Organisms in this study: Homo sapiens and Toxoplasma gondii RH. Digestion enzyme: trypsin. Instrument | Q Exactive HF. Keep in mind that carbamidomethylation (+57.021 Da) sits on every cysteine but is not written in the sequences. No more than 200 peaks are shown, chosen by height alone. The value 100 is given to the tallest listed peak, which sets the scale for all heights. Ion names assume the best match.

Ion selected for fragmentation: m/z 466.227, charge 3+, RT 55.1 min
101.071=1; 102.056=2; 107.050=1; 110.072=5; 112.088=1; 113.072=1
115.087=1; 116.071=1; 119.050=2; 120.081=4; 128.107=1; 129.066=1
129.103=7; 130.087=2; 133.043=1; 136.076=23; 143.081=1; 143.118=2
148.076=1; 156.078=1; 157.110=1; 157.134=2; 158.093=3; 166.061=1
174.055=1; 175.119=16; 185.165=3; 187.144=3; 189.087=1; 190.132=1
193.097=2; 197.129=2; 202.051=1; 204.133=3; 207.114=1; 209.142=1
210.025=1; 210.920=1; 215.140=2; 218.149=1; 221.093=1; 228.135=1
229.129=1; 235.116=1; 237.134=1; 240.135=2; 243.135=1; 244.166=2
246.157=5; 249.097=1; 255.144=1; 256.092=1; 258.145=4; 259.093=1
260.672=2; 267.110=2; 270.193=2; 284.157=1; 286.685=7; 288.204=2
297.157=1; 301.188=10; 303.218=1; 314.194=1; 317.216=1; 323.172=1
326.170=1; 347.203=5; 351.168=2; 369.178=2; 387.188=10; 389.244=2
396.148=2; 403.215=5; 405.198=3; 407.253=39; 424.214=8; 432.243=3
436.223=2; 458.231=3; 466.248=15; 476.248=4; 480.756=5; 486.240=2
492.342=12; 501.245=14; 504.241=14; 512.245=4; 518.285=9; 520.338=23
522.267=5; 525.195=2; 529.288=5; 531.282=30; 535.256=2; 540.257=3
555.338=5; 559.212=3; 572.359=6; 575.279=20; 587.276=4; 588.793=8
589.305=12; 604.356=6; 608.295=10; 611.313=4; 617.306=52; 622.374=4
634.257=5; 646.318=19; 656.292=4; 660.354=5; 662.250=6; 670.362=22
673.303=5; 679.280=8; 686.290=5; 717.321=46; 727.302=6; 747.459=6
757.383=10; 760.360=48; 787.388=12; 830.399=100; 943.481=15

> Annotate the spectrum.
mz,ion
175.119,y1 +R
572.359,y4 +QLR
286.685,y4^2
424.214,y6^2 +CD
480.756,y7^2 +I
531.282,y8^2 +T
588.793,y9^2 +D
617.306,y10^2 +G
221.093,b2 +YG
157.110,y1-H2O
158.093,y1-NH3
314.194,y2-NH3
555.338,y4-NH3
670.362,y5-NH3
830.399,y6-NH3
943.481,y7-NH3
522.267,y8-H2O^2
608.295,y10-H2O^2
193.097,a2
387.188,internal GDTI
101.071,imm(Q)
112.088,imm(R-NH3)
133.043,imm(C(cam))
136.076,imm(Y)

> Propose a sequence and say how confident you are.
YGDTICDQLRR
Match probability: 99%
Runners-up: nothing close